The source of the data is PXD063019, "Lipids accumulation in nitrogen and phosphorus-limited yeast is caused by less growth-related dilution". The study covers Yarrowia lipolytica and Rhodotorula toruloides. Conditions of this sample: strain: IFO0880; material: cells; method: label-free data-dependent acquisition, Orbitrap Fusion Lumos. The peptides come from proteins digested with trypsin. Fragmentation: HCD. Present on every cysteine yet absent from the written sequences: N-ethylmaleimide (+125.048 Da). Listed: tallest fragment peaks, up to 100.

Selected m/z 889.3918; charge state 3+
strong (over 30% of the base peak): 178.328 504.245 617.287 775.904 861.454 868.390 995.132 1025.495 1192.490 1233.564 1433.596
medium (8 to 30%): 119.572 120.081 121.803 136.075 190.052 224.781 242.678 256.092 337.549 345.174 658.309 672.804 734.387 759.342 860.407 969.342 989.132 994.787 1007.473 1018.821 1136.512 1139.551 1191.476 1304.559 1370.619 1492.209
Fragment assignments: no ion series assigned
Putative IDs: no reliable match
Precursor neutral mass: 2665.154 Da